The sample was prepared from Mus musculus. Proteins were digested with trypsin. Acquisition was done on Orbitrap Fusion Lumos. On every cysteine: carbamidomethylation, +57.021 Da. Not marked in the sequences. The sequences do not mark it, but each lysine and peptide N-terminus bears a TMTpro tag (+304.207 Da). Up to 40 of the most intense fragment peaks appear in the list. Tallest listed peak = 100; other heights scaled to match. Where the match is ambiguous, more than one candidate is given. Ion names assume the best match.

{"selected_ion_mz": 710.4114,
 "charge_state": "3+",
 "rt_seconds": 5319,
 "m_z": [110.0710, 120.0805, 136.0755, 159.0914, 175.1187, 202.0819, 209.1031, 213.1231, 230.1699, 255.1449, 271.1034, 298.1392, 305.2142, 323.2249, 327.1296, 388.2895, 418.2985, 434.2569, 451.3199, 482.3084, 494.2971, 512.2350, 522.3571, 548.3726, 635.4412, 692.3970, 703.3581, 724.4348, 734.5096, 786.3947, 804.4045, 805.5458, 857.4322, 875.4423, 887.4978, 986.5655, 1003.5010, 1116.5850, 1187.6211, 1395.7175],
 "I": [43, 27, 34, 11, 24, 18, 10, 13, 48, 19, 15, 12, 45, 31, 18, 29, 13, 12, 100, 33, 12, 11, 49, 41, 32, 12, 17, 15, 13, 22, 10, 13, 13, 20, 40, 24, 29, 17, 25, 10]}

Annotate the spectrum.
y1 451.3199
y2 522.3571
y3 635.4412
y4 734.5096
y5 805.5458
b4 703.3581
b5 804.4045
b6 875.4423
b7 1003.5010
b8 1116.5850
b9 1187.6211
b11 1395.7175
b5-H2O 786.3947
b6-H2O 857.4322
internal AH 209.1031
imm H 110.0710
intact tag 305.2142

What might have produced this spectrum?
GPEDTAQLAHAVLAK (0.99)